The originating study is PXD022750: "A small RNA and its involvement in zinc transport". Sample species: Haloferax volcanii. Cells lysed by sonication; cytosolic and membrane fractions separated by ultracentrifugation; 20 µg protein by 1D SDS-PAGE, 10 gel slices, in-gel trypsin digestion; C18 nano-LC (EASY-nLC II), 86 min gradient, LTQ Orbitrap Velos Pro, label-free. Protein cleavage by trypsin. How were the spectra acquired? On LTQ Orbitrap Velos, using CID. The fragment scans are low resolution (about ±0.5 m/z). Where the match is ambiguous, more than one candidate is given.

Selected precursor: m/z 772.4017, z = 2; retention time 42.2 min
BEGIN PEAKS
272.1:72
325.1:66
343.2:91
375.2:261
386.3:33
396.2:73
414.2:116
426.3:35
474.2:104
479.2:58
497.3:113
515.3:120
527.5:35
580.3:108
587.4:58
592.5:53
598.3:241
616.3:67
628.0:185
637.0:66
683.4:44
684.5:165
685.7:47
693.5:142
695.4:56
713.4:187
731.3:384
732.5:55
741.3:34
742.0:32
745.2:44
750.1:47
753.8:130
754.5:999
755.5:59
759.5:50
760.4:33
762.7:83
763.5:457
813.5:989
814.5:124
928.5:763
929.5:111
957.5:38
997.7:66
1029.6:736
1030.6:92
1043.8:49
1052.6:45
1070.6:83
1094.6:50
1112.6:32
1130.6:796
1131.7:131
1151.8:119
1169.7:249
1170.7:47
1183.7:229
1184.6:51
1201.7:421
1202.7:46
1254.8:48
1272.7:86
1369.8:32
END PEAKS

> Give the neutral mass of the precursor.
1542.789 Da, from (m/z − 1.00728) × 2.

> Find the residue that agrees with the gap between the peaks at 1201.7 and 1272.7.
The gap comes to 71.0. The residue that fits is alanine (A), residue mass 71.0.

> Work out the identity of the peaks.
b3 272.1, b4-H2O 325.1, b4 343.2, y3 375.2, a5 386.3, b5-H2O 396.2, b5 414.2, y4 474.2, b6-H2O 497.3, b6 515.3, y5 587.4, b7 616.3, y12-H2O^2+ 628.0, y12^2+ 637.0, y13-H2O^2+ 684.5, y13^2+ 693.5, b8-H2O 713.4, b8 731.3, b8 M+1 732.5, prec-H2O^2+ 763.5, y7 813.5, y7 M+1 814.5, y8 928.5, y8 M+1 929.5, b10 957.5, y9 1029.6, y9 M+1 1030.6, b11-H2O 1052.6, b11 1070.6, y10-H2O 1112.6, y10 1130.6, y10 M+1 1131.7, b12-H2O 1151.8, b12 1169.7, b12 M+1 1170.7, y11-H2O 1183.7, y11 1201.7, y11 M+1 1202.7, y12-H2O 1254.8, y12 1272.7, b14 1369.8

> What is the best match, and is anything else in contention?
SALAATTDPELVAER (confidence 0.99)

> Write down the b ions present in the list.
b3, b4, b5, b6, b7, b8, b10, b11, b12 and b14.

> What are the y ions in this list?
y3, y4, y5, y7, y8, y9, y10, y11, y12 and y13.

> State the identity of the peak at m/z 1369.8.
The annotation at m/z 1369.8 is b14, which stands for the first 14 residues (SALAATTDPELVAE), charge 1+.

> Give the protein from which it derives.
Large ribosomal subunit protein uL4 (rpl4, A0A8T5C0P7), residues 113 to 127 (other genes whose proteins hold it: 1).